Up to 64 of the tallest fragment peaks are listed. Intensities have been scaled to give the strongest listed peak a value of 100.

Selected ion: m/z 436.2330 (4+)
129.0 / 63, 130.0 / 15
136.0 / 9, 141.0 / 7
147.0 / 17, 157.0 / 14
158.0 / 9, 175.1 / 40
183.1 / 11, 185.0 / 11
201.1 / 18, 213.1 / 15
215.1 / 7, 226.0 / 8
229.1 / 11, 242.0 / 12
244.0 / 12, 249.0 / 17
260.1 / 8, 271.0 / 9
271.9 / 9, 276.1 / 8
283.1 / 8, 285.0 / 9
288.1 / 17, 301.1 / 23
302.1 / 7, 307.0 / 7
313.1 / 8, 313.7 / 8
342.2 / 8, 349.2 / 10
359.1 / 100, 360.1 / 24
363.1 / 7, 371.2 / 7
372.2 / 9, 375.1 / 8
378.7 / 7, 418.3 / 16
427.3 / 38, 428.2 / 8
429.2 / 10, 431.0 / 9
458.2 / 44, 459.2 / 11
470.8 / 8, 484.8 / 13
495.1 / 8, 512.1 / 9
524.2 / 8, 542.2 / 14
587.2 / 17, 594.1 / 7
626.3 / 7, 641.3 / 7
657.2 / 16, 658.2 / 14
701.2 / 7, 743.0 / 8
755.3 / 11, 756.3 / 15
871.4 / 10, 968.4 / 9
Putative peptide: VEGEMKVPDVDIKGPK via the M+1 peak
Posterior probability: 90%
Modifications: none | Elemental formula: C76H129N19O25S | Matched intensity: 29% | Order not shown by the fragments: V1-E2, G3-V7, V10-D11
Ion assignments:
y(1) 147.0
y(2) 244.0
y(3) 301.1
y(4) 429.2
y(4)++ 215.1
y(5) 542.2
y(7) 756.3
y(7)++ 378.7
y(8) 871.4
y(9) 968.4
y(9)++ 484.8
b(2) 229.1
y(1)-H2O 129.0
y(2)-H2O 226.0
y(3)-H2O 283.1
y(5)-H2O 524.2
b(7)-H2O 755.3
a(2) 201.1

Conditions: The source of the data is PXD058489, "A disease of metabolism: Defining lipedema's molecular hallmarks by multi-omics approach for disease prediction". The material is from Homo sapiens. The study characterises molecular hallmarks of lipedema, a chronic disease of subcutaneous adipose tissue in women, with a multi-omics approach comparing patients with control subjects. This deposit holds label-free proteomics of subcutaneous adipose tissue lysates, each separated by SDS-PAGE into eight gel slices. Sample details: run type: fraction series; material: subcutaneous adipose tissue; fraction: gel slice 1. The digest was prepared with trypsin. For these measurements the instrument was Orbitrap Fusion Lumos. Fragment masses are of low resolution, good to about 0.5 m/z.